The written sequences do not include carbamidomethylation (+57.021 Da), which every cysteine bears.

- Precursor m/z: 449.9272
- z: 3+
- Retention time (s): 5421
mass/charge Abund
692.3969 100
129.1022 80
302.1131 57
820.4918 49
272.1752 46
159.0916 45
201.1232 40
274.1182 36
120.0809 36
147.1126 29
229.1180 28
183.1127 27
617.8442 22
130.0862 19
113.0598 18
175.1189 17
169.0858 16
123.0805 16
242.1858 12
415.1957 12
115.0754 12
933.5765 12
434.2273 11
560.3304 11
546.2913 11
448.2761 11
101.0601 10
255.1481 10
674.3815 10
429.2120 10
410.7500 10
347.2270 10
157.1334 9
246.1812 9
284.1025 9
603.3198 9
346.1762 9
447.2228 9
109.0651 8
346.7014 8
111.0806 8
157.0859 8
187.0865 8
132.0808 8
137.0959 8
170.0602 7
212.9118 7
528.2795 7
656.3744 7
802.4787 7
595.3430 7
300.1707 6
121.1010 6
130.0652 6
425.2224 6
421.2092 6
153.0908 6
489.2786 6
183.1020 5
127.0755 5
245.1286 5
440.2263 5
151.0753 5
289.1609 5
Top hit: LDWIKPFTTVK
ID confidence: secure
Mods: none
Chemical formula: C66H102N14O16
Calculated mass: 1346.7598 Da
Mass error: -0.0 ppm
Matched intensity: 72%
Cleavages seen: 10 of 10
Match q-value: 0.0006
Measured neutral mass: 1346.760 Da
Order not shown by the fragments: none
Matched peaks: F immonium = 120.0809, y(1)-H2O = 129.1022, y(1)-NH3 = 130.0862, y(1) = 147.1126, W immonium = 159.0916, a(2) = 201.1232, b(2) = 229.1180, internal-IK = 242.1858, internal-PF = 245.1286, y(2) = 246.1812, internal-WI-CO = 272.1752, internal-DW-CO = 274.1182, internal-WI = 300.1707, internal-DW = 302.1131, internal-PFT = 346.1762, y(6)²⁺ = 346.7014, y(3) = 347.2270, y(7)²⁺ = 410.7500, b(3) = 415.1957, internal-PFTT = 447.2228, y(4) = 448.2761, b(4) = 528.2795, internal-PFTTV = 546.2913, y(9)²⁺ = 560.3304, y(5) = 595.3430, y(10)²⁺ = 617.8442, b(5) = 656.3744, y(6)-H2O = 674.3815, y(6) = 692.3969, y(7)-H2O = 802.4787, y(7) = 820.4918, y(8) = 933.5765

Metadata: Proteolytic enzyme: trypsin. Note that the instrument was Q Exactive HF.